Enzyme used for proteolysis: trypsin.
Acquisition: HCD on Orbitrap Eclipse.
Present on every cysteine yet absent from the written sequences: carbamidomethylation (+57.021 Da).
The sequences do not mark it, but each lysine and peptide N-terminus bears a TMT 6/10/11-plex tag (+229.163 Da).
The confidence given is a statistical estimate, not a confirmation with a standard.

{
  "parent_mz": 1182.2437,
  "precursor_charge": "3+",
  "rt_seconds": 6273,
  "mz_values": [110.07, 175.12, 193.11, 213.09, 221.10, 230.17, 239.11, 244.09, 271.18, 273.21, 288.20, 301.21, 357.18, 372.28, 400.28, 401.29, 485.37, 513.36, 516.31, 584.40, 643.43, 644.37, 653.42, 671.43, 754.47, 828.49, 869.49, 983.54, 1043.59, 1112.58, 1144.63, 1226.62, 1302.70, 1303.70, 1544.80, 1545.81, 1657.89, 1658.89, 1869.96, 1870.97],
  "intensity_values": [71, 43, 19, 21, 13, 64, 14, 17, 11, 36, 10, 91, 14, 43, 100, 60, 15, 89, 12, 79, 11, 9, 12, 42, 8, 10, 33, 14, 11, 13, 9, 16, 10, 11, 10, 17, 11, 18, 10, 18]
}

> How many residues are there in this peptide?
31 residues long.

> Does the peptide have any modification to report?
Yep: oxidation on M6 and oxidation on M11.

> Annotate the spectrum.
y1 +R (175.12), y2 +I (288.20), y3 +I (401.29), y4 +D (516.31), y5 +Q (644.37), y7 +AI (828.49), y9 +SQ (1043.59), y10 +T (1144.63), y12 +GT (1302.70), y15 +GGQ (1544.80), y16 +I (1657.89), y18 +PD (1869.96), b1 +A (301.21), b2 +V (400.28), b3 +L (513.36), b4 +A (584.40), b5 +S (671.43), y2-NH3 (271.18), b5-H2O (653.42), b6-CH4SO (754.47), b7-CH4SO (869.49), b8-CH4SO (983.54), b9-CH4SO (1112.58), b10-CH4SO (1226.62), a1 (273.21), a2 (372.28), a3 (485.37), a5 (643.43), PD internal (213.09), HT-H2O internal (221.10), HT internal (239.11), NE internal (244.09), IQD internal (357.18), Imm-H (110.07), tag ion (230.17), y12 isotope (1303.70), y15 isotope (1545.81), y16 isotope (1658.89), y18 isotope (1870.97)

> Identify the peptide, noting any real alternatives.
AVLASM[Oxidation]DNENM[Oxidation]HTPDIGGQGTTSQAIQDIIR
ID confidence: high
Also possible: nothing close

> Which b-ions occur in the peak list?
b1, b2, b3, b4 and b5.